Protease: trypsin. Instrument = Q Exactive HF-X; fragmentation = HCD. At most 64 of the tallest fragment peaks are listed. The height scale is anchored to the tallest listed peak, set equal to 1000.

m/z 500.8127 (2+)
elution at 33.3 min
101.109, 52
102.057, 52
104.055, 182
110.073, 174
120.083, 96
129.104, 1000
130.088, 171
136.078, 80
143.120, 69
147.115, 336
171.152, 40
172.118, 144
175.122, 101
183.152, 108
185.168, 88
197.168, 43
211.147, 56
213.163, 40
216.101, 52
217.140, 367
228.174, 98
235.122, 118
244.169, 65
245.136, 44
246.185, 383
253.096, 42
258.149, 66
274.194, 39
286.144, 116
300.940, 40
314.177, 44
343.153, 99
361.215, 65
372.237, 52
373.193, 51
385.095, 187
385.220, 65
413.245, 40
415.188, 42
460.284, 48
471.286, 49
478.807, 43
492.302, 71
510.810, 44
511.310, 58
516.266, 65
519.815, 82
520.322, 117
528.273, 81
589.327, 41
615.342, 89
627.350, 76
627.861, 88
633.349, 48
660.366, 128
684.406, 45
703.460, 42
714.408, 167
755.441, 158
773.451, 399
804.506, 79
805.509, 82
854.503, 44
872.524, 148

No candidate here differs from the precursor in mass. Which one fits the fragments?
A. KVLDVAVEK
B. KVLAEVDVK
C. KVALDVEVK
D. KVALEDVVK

KVLAEVDVK, choice B. b and y ions matched to peaks: 6 for A, 11 for B, 8 for C and 9 for D.

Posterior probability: 0.99
What each peak is: {"101.11": "a(1)", "102.06": "immonium E", "129.10": "y(1)-H2O", "130.09": "y(1)-NH3", "147.12": "y(1)", "211.15": "b(2)-NH3", "228.17": "b(2)", "246.19": "y(2)", "314.18": "internal-LAE", "361.22": "y(3)", "413.25": "internal-VLAE", "415.19": "internal-AEVD", "460.28": "y(4)", "492.30": "precursor-NH3++", "589.33": "y(5)", "660.37": "y(6)", "755.44": "b(7)", "773.45": "y(7)", "854.50": "b(8)", "872.52": "y(8)"}